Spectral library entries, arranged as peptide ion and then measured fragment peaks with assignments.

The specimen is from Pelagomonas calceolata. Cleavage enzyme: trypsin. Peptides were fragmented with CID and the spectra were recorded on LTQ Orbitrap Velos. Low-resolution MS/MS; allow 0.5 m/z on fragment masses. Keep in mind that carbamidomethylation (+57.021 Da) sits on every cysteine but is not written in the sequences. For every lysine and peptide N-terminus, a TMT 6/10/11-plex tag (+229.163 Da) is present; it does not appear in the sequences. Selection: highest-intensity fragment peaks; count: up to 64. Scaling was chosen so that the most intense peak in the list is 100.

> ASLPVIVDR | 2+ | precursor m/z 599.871
mz:175.11 int:30 y1
mz:230.20 int:48
mz:273.23 int:28 y2-NH3 or a1
mz:301.42 int:24 b1 or y5^2
mz:343.27 int:10
mz:372.25 int:16 y3-NH3
mz:376.36 int:18
mz:388.30 int:46 b2
mz:389.29 int:11 y3
mz:471.41 int:12
mz:472.38 int:21
mz:473.43 int:30 a3
mz:474.49 int:14
mz:483.37 int:22 b3-H2O
mz:487.52 int:13
mz:501.44 int:74 b3
mz:502.46 int:29
mz:517.44 int:10
mz:527.55 int:20
mz:542.43 int:10
mz:543.52 int:20
mz:546.57 int:10
mz:550.60 int:12
mz:554.41 int:11
mz:556.67 int:18
mz:564.28 int:14
mz:569.33 int:19
mz:572.49 int:35
mz:574.51 int:10
mz:626.57 int:12
mz:633.41 int:10
mz:652.09 int:21
mz:669.42 int:11
mz:670.46 int:13
mz:696.59 int:10
mz:697.62 int:77 b5
mz:698.51 int:100 y6
mz:699.53 int:33 y6 iso1
mz:700.67 int:11
mz:701.53 int:17
mz:709.38 int:10
mz:711.18 int:19
mz:713.31 int:12
mz:716.86 int:13
mz:720.15 int:10
mz:754.47 int:36
mz:760.49 int:14
mz:810.68 int:60 b6
mz:811.62 int:33 y7
mz:898.66 int:35 y8
mz:899.67 int:16 y8 iso1
mz:909.69 int:14 b7
mz:910.83 int:12
mz:969.68 int:20
mz:1023.71 int:10
mz:1024.73 int:83 b8
mz:1025.78 int:49 b8 iso1
mz:1026.70 int:13
mz:1040.73 int:26
mz:1041.74 int:59
mz:1042.74 int:50
mz:1043.75 int:32
mz:1044.77 int:39
mz:1045.72 int:16
How sure: 99%

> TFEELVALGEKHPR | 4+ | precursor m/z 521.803
mz:230.11 int:1
mz:272.11 int:1
mz:318.37 int:1
mz:356.06 int:5 y7^3
mz:368.59 int:2
mz:379.63 int:7 y8^3
mz:380.35 int:2
mz:383.79 int:2 y4^2
mz:412.76 int:12 y9^3
mz:425.27 int:10 b5^2
mz:426.06 int:2
mz:448.23 int:2 y5^2
mz:448.90 int:2
mz:450.57 int:5
mz:456.47 int:2
mz:465.90 int:1
mz:474.96 int:20 b6^2
mz:476.81 int:41 y6^2
mz:477.42 int:12
mz:478.24 int:7
mz:487.46 int:3
mz:490.34 int:2
mz:493.40 int:2
mz:494.30 int:1
mz:533.63 int:34 y7^2
mz:546.56 int:2
mz:555.40 int:1
mz:568.22 int:2
mz:569.14 int:100 y8^2
mz:570.59 int:1
mz:595.95 int:2
mz:605.26 int:5
mz:606.28 int:1
mz:607.39 int:3 b3
mz:608.38 int:1 b3 iso1
mz:618.68 int:42 y9^2
mz:619.68 int:5
mz:675.24 int:7 y10^2
mz:736.43 int:18 b4
mz:737.42 int:7 b4 iso1
mz:738.37 int:2
mz:739.45 int:2
mz:831.47 int:1
mz:838.99 int:1
mz:848.42 int:1
mz:849.53 int:16 b5
mz:850.55 int:7 b5 iso1
mz:851.54 int:2
mz:948.52 int:2
mz:1019.65 int:2 b7
mz:1020.59 int:1 b7 iso1
How sure: 99%